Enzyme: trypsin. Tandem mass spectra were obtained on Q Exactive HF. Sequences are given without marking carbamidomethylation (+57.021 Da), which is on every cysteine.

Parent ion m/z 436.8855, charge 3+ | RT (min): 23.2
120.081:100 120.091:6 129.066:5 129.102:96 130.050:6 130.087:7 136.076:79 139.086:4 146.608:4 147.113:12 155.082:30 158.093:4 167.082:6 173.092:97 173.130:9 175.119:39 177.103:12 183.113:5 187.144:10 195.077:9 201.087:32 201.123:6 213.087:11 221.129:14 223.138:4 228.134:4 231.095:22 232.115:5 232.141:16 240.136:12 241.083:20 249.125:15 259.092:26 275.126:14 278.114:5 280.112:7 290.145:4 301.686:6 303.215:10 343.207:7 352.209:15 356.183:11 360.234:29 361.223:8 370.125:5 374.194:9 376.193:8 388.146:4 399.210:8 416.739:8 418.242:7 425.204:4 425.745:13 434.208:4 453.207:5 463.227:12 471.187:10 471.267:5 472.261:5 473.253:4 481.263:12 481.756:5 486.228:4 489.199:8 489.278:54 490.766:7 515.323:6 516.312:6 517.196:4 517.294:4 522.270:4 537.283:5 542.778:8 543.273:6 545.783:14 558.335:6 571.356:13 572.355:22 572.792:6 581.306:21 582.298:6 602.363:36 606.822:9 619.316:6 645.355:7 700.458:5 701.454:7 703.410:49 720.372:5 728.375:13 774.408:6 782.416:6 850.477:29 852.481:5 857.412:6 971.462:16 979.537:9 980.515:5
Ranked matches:
#1 AEEEFTIEKGR (very strong)
Modifications: none; Theoretical neutral mass: 1307.6357 Da; Order not shown by the fragments: none
Annotated peaks: 120.081 [imm(F)], 158.093 [y1-17], 173.092 [a2], 175.119 [y1], 201.087 [b2], 221.129 [int. FT-28], 232.141 [y2], 241.083 [int. EE-18], 249.125 [int. FT], 259.092 [int. EE], 301.686 [y5(2+)], 343.207 [y3-17], 352.209 [y6(2+)], 360.234 [y3], 416.739 [y7-18(2+)], 425.745 [y7(2+)], 471.267 [y4-18], 481.263 [y8-18(2+)], 481.756 [y8-17(2+)], 489.278 [y4], 545.783 [y9-18(2+)], 602.363 [y5], 619.316 [y10(2+)], 703.410 [y6], 850.477 [y7], 979.537 [y8]